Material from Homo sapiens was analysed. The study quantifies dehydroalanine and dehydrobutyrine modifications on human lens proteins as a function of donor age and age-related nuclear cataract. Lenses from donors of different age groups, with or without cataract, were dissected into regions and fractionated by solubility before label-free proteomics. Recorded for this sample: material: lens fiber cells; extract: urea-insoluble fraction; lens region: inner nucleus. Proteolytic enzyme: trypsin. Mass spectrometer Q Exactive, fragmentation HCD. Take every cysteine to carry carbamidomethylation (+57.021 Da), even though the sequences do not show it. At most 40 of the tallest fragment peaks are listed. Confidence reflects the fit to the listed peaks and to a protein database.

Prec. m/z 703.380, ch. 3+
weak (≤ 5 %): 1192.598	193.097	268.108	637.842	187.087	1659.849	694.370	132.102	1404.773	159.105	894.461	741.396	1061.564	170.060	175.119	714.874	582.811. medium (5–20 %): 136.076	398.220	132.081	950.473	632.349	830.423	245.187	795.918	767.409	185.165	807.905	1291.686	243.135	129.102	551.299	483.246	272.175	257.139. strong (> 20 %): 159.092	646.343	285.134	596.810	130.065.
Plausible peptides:
#1 FHLTEIHSLNVLEGSWIL	99%
PTMs: none
Molecular formula: C99H150N24O27
Monoisotopic mass: 2107.1102 Da
Matched intensity: 68%
Bond coverage: 11 of 17
Protein: Gamma-crystallin B (CRYGB, P07316)
Protein's organism: Homo sapiens
Measured neutral mass: 2107.118 Da
Specificity: one end was not made by the enzyme
Order not fixed by the main ion series: F1-H2, T4-I6, H7-S8, L9-N10, S15-W16
Explained peaks:
132.102	y1
159.092	Imm-W
243.135	int(EI)
245.187	y2
257.139	a2
285.134	b2
398.220	b3
483.246	b8(2+)
596.810	b10(2+)
646.343	b11(2+)
694.370	b12-17(2+)
741.396	b6
767.409	b13(2+)
795.918	b14(2+)
830.423	b15-18(2+)
1192.598	b10
1291.686	b11
1404.773	b12
1659.849	b15-18